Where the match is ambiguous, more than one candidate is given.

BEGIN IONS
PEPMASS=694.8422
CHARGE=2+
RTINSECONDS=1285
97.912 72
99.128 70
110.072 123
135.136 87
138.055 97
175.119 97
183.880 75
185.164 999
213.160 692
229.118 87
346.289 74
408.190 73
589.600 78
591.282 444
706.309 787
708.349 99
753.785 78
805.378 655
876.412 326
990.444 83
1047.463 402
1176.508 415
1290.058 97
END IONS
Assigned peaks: {"175.119": "y1+", "591.282": "y5+", "706.309": "y6+", "805.378": "y7+", "876.412": "y8+", "990.444": "y9+", "1047.463": "y10+", "1176.508": "y11+", "213.160": "b2+", "185.164": "a2+", "229.118": "internal-VE"}
Possible sequences:
1. LVEGNAVDTNNSR - 99%
Explained intensity: 83%
Cleavages seen: 8 of 12
From protein: non-specific serine/threonine protein kinase (TGGT1_253440, S7UMJ9)
Position in protein: 394-406
Precursor neutral mass: 1387.670 Da
Stretches of unproven order: L1-V2, T9-S12

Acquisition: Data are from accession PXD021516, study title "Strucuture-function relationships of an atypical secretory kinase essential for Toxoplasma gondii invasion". Species of origin: Toxoplasma gondii GT1. The sample was digested using trypsin. Spectra from Q Exactive Plus.